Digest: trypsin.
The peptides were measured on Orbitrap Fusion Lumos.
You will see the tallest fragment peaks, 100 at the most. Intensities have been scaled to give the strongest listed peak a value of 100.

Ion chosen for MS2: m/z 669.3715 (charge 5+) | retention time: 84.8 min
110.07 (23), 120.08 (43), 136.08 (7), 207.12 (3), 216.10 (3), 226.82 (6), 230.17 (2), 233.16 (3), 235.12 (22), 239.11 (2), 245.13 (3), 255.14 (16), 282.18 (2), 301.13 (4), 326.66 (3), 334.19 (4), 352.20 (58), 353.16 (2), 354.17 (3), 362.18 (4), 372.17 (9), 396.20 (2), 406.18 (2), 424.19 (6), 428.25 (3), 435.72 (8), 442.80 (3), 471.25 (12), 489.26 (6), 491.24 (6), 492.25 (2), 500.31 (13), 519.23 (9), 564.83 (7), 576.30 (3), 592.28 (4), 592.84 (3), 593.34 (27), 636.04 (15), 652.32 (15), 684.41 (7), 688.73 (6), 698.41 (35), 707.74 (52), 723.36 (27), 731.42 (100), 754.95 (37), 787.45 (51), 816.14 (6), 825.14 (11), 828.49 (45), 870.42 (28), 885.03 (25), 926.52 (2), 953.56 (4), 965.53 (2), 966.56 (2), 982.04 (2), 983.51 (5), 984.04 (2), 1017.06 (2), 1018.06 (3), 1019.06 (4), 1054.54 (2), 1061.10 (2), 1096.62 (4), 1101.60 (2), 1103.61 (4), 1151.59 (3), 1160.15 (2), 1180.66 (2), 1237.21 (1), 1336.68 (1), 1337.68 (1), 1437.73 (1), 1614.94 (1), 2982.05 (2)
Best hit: (tmtpro)-FK(tmtpro)DEGPILFIHTGGAPALFAYHPHV - 99%
PTMs: a TMTpro tag on the N-terminus and a TMTpro tag on K2 | Mass error: +0.0 ppm | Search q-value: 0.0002 | Neutral mass: 3341.821 Da | Residues whose order the peaks leave open: F1-K2, P6-I7, H24-V25
Peak assignments: {"110.07": "imm H", "120.08": "imm F", "136.08": "imm Y", "207.12": "internal HP-CO", "216.10": "internal TGG", "235.12": "internal HP", "239.11": "internal HT", "245.13": "y4++", "255.14": "y2", "282.18": "internal PAL", "301.13": "internal YH", "326.66": "y5++", "334.19": "y3-H2O", "352.20": "y3", "353.16": "internal HTGG", "362.18": "y6++", "372.17": "internal AYH", "435.72": "y7++", "442.80": "b2++", "471.25": "y4-H2O", "489.26": "y4", "500.31": "b3++", "519.23": "internal FAYH", "564.83": "b4++", "576.30": "y10++", "593.34": "b5++", "636.04": "b11+++", "652.32": "y5", "688.73": "b13+++", "698.41": "b7++", "707.74": "b14+++", "723.36": "y6", "731.42": "b15+++", "754.95": "b8++", "787.45": "b17+++", "825.14": "b18+++", "828.49": "b9++", "870.42": "y7", "885.03": "b10++", "953.56": "b11++", "983.51": "y8", "1054.54": "y9", "1061.10": "b14++", "1096.62": "b15++", "1151.59": "y10", "1180.66": "b17++", "1237.21": "b18++", "1336.68": "y13", "1337.68": "y13 13C", "1437.73": "y14"}